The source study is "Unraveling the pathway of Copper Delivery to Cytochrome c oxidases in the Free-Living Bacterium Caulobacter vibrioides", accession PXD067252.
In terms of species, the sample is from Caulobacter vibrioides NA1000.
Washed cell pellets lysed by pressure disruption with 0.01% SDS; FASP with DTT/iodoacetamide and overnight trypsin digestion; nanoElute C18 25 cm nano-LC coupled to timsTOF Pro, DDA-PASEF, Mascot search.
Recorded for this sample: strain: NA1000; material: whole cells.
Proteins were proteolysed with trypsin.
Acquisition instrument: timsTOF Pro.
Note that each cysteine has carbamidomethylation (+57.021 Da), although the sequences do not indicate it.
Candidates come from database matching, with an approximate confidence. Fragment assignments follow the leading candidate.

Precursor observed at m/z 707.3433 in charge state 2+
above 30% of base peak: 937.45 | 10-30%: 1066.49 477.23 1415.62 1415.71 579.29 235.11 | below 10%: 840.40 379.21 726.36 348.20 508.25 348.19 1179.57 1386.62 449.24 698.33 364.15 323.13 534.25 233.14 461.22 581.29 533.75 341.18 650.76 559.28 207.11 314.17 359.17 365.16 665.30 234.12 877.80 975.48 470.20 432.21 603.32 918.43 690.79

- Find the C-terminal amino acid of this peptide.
  That is arginine (R).

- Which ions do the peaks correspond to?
  379.21: y3 +FGR
508.25: y4 +E
579.29: y5 +A
726.36: y6 +F
840.40: y7 +N
937.45: y8 +P
1066.49: y9 +E
533.75: y9^2
1179.57: y10 +I
235.11: b2 +YA
348.19: b3 +I
477.23: b4 +E
581.29: y10-H2O^2
207.11: a2
449.24: a4
698.33: precursor-H2O^2
314.17: int AIE
359.17: int PNF
534.25: y9^2 13C

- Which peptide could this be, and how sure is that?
  YAIEPNFAEFGR
Estimated confidence: 99%
Competing matches: nothing close